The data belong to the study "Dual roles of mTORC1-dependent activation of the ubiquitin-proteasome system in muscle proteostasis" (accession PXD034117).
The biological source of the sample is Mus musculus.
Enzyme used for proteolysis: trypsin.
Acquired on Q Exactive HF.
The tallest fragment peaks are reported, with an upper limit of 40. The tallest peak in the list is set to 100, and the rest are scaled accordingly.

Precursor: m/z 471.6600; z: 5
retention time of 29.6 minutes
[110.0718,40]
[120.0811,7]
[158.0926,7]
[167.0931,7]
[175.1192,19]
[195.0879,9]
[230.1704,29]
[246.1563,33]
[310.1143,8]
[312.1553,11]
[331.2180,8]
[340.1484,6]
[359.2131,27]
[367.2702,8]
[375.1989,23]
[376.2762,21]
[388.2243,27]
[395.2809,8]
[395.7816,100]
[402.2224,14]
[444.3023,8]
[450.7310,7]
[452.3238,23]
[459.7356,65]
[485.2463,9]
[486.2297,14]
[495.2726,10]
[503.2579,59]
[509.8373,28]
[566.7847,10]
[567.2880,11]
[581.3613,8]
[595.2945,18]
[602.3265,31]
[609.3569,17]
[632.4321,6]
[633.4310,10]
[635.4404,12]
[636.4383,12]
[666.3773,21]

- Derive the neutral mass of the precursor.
  Taking the proton mass 1.00728 off the m/z and then multiplying by 5 gives 2353.264 Da.

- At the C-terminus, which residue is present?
  Lysine, K.

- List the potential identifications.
  (tmt)-EIHGHDVDGM(ox)DLGK(tmt)K(tmt) (90%)

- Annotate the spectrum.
  376.2762 is y(1); 367.2702 is y(2)^2+; 395.7816 is y(3)^2+; 452.3238 is y(4)^2+; 509.8373 is y(5)^2+; 359.2131 is b(1); 609.3569 is b(3); 666.3773 is b(4); 402.2224 is b(5)^2+; 459.7356 is b(6)^2+; 566.7847 is b(8)^2+; 595.2945 is b(9)^2+; 450.7310 is b(6)-H2O^2+; 331.2180 is a(1); 444.3023 is a(2); 581.3613 is a(3); 167.0931 is HG-CO internal; 195.0879 is HG internal; 310.1143 is GHD internal; 110.0718 is immonium H; 230.1704 is cleaved tag; 567.2880 is b(8)^2+ isotope

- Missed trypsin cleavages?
  1 left uncut: after K14.

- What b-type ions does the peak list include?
  b1, b3, b4, b5, b6, b8 and b9.

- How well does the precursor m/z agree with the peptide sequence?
  Referenced to the computed m/z of 471.6606, the error is -1.4 ppm.